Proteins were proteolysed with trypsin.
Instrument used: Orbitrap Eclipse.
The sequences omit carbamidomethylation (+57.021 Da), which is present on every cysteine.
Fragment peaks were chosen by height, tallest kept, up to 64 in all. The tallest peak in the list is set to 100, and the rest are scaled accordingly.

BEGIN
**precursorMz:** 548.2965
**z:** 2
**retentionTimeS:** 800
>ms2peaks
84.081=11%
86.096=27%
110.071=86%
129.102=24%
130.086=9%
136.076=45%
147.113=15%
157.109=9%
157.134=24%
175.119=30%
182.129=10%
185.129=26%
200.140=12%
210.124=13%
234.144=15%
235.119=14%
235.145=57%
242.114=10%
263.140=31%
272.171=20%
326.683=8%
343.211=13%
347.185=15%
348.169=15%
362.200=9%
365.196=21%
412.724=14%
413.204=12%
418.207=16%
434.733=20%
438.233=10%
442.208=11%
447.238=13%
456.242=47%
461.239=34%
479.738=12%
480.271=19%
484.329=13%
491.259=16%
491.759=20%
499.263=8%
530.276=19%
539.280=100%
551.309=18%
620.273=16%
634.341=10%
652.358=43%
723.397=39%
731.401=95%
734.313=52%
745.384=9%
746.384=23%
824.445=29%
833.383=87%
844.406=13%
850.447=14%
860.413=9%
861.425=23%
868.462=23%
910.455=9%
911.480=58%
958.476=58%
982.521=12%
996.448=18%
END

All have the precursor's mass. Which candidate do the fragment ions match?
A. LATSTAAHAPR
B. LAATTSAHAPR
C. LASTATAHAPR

C. Matches (b and y ions) = 14 for A, 12 for B and 17 for C.

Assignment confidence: highly likely, 90%
What each peak is: imm. L/I = 86.096 | imm. H = 110.071 | y1-H2O+ = 157.109 | a2+ = 157.134 | y1+ = 175.119 | b2+ = 185.129 | y2+ = 272.171 | y6++ = 326.683 | y3+ = 343.211 | y7++ = 362.200 | b9++ = 412.724 | y9-H2O++ = 447.238 | y9++ = 456.242 | b10++ = 461.239 | y4+ = 480.271 | y10++ = 491.759 | y5+ = 551.309 | y6-H2O+ = 634.341 | y6+ = 652.358 | y7+ = 723.397 | y8+ = 824.445 | y9+ = 911.480 | y10+ = 982.521